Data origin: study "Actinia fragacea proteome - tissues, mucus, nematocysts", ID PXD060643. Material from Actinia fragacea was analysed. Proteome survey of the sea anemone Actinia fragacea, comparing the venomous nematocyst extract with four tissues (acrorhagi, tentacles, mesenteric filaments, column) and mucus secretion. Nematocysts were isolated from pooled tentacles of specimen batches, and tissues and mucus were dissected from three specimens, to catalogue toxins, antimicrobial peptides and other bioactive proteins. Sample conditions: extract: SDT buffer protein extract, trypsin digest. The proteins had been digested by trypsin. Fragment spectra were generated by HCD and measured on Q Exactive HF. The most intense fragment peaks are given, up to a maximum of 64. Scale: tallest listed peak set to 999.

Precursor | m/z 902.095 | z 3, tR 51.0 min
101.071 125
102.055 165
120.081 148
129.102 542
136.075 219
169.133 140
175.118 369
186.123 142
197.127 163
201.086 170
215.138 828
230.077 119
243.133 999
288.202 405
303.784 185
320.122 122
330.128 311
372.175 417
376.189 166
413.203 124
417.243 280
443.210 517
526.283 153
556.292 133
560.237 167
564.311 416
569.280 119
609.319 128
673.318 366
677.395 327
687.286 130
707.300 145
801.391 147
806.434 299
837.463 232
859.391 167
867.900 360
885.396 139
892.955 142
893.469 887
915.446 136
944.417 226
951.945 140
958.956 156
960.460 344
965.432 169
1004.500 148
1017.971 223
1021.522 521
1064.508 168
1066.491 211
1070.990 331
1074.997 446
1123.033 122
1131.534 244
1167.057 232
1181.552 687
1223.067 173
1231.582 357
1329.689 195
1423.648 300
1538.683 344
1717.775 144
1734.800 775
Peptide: LEEALNDGKPVDNQC(cam)QSELFEIR, probability 0.99
Elemental formula: C114H182N32O42S
Calculated monoisotopic mass: 2703.2810 Da
Intensity explained: 76%
Bond coverage: 18 of 22
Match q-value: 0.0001
Peptide ends: one end was not made by the enzyme
Residues whose order the peaks leave open: L1-E2, G8-K9, P10-V11, N13-Q14
Fragment annotation: y1 = 175.118; y2 = 288.202; y3 = 417.243; y4 = 564.311; y5 = 677.395; y6 = 806.434; y7 = 893.469; y8 = 1021.522; y9 = 1181.552; y11 = 1423.648; y12 = 1538.683; y14 = 1734.800; y14^2 = 867.900; y16^2 = 960.460; y17^2 = 1017.971; y18^2 = 1074.997; y19^2 = 1131.534; y20^2 = 1167.057; y21^2 = 1231.582; b2 = 243.133; b3 = 372.175; b4 = 443.210; b5 = 556.292; b19^2 = 1070.990; y8-NH3 = 1004.500; y14-NH3 = 1717.775; y14-NH3^2 = 859.391; y16-NH3^2 = 951.945; y18-NH3^2 = 1066.491; y19-NH3^2 = 1123.033; y21-NH3^2 = 1223.067; a2 = 215.138; PV-CO internal = 169.133; GK internal = 186.123; PV internal = 197.127; EA internal = 201.086; ND internal = 230.077; EEA internal = 330.128; Q immonium = 101.071; E immonium = 102.055; F immonium = 120.081